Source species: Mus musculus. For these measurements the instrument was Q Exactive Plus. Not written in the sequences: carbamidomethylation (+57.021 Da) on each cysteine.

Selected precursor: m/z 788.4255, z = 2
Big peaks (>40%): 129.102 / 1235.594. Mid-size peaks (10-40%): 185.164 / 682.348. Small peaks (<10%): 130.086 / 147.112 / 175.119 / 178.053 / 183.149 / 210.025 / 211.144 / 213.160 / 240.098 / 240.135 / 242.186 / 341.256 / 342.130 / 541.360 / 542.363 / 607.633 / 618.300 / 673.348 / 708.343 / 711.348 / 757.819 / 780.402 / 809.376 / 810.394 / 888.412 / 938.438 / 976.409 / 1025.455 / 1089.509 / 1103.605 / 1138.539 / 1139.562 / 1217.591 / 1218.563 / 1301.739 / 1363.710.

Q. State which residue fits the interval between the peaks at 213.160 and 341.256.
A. Delta = 128.096; match: lysine (K) (residue mass 128.095).

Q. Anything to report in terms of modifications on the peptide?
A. Nope.

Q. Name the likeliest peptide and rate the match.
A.
#1 VLKPLSETCSSNIK: 99%

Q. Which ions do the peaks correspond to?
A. 129.102 y1-H2O+ | 130.086 y1-NH3+ | 147.112 y1+ | 183.149 internal-PL-CO | 185.164 a2+ | 211.144 internal-PL | 213.160 b2+ | 242.186 y2-H2O+ | 341.256 b3+ | 618.300 y11++ | 673.348 y12-H2O++ | 682.348 y12++ | 708.343 y6+ | 809.376 y7+ | 938.438 y8+ | 1025.455 y9+ | 1138.539 y10+ | 1217.591 y11-H2O+ | 1218.563 y11-NH3+ | 1235.594 y11+

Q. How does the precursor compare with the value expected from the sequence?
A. The error is +1.7 ppm, given a calculated m/z of 788.4242.

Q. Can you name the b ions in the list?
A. b2 and b3.

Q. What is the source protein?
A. Shugoshin 2A (Sgo2a, Q7TSY8), residues 1033 to 1046.

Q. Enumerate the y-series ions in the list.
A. y1, y6, y7, y8, y9, y10, y11 and y12.